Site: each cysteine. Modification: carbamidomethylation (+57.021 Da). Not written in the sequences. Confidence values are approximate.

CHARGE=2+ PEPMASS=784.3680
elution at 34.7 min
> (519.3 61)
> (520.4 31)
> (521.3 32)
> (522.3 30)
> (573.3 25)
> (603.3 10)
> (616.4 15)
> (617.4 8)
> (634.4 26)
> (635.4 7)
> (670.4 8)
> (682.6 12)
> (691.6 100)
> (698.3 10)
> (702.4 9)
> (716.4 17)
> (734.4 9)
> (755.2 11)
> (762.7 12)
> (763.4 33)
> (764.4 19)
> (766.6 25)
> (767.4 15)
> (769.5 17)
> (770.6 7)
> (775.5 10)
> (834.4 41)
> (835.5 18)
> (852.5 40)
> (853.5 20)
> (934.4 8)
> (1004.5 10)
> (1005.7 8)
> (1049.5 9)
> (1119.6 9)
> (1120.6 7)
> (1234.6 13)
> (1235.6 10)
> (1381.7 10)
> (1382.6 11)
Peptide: SVFDD(-18.01)GLAFDGSSIR
Confidence in the match: 0.50
Alternatives: SVFD(-18.01)DGLAFDGSSIR - 0.20; SVFDDGLAFD(-18.01)GSSIR - 0.10
Measured neutral mass: 1566.721 Da
Fragment ions (first sequence): {"519.3": "y5", "634.4": "y6", "852.5": "y8", "1119.6": "y11", "1234.6": "y12", "1381.7": "y13", "691.6": "y13²⁺", "603.3": "b6", "716.4": "b7", "934.4": "b9", "1049.5": "b10", "616.4": "y6-H2O", "1004.5": "y10-H2O", "698.3": "b7-H2O", "769.5": "b8-H2O", "775.5": "precursor-H2O²⁺", "617.4": "y6-H2O+i", "635.4": "y6+i", "770.6": "b8-H2O+i", "853.5": "y8+i", "1005.7": "y10-H2O+i", "1120.6": "y11+i", "1235.6": "y12+i", "1382.6": "y13+i"}

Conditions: The sample is from Mycobacterium tuberculosis variant bovis BCG. Vesicle proteins (10 µg) separated by 12% SDS-PAGE, Coomassie stained, 4 gel pieces per lane excised, reduced, alkylated, trypsin in-gel digested; nanoLC-MS/MS on Orbitrap Velos Pro with Advance UHPLC. Experimental condition: strain: BCG; material: membrane vesicles; extract: SDS-PAGE in-gel tryptic digest. Enzyme used for proteolysis: trypsin. Data were collected on LTQ Orbitrap Velos Pro. Fragment m/z values are accurate only to about 0.5.